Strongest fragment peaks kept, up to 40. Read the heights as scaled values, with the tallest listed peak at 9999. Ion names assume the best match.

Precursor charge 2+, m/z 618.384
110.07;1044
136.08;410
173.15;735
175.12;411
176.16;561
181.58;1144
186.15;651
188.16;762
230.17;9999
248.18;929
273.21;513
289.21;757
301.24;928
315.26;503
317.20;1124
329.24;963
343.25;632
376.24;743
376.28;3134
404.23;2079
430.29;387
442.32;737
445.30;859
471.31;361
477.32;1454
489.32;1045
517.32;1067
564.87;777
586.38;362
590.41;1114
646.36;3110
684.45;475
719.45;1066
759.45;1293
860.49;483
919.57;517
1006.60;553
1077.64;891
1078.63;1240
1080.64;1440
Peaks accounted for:
- y1 +K[+229.1629], 376.28
- y2 +T, 477.32
- y3 +L, 590.41
- y4 +E, 719.45
- y6 +SI, 919.57
- b1 +[+229.1629]-S, 317.20
- b2 +S, 404.23
- b3 +I, 517.32
- b4 +E, 646.36
- b5 +L, 759.45
- b6 +T, 860.49
- a1, 289.21
- a2, 376.24
- a3, 489.32
- tag ion, 230.17
Call: [+229.1629]-SSIELTK[+229.1629]
Confidence: confident
Calculated mass: 1234.7538 Da; Share of listed intensity explained: 61%; Protein: Engulfment and cell motility protein 1 (Elmo1, Q8BPU7); Protein positions: 416-422; Species: Mus musculus; Measured neutral mass: 1234.753 Da; Stretches of unproven order: none

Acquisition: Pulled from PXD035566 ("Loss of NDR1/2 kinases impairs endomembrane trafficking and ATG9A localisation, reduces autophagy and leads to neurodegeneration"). Sample: Mus musculus. Hippocampus lysis, trypsin digestion, TMT 10-plex labelling, pooling, C18 cleanup, sequential TiO2/Fe-NTA phosphoenrichment (flow-through for total proteome), high-pH reversed-phase fractionation; DDA on Orbitrap Eclipse with HCD MS2 or SPS MS3. Recorded for this sample: strain: C57BL/6J background; material: hippocampus; time: postnatal day 20; extract: total proteome (phospho-enrichment flow-through), high-pH reversed-phase fraction; tmt mix: 5 control and 5 Ndr1/2 double knockout hippocampi; fraction: high-pH fraction 4. Proteolysis: trypsin. How were the spectra acquired? On Orbitrap Eclipse, using HCD.